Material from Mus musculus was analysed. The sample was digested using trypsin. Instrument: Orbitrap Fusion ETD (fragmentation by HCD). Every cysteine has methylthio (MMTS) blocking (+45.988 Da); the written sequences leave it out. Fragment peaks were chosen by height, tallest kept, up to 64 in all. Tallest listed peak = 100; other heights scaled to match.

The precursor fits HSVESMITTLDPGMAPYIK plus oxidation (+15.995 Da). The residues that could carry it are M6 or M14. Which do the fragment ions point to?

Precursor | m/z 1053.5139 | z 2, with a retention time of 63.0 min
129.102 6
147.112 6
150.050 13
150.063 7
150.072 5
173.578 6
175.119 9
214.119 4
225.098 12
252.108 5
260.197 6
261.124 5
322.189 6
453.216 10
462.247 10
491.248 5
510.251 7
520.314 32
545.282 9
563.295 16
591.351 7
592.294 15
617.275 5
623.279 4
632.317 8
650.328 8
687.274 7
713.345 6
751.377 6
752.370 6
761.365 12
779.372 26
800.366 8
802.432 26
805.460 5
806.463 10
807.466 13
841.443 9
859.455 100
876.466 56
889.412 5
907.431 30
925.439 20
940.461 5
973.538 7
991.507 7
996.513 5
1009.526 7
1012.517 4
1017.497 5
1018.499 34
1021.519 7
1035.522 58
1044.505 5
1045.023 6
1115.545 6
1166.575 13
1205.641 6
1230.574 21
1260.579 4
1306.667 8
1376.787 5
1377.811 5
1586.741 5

The site that agrees with y8 at 876.466, b11 at 1230.574 and y12 at 1306.667 is M6 and not M14. M6 is the modified position, so the peptide reads HSVESM(ox)ITTLDPGMAPYIK.

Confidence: 0.99
Annotated peaks: y1-H2O 129.102, y1 147.112, b2 225.098, y2 260.197, b4 453.216, y4 520.314, y5 591.351, int. PGMAPY 617.275, b6-CH4SO 623.279, b6 687.274, b7 800.366, y8-NH3 859.455, y8 876.466, y9 991.507, precursor-CH4SO 2+ 1021.519, precursor-H2O 2+ 1044.505, precursor-NH3 2+ 1045.023, b10 1115.545, b11-CH4SO 1166.575, y11 1205.641, b11 1230.574, y12 1306.667, b15 1586.741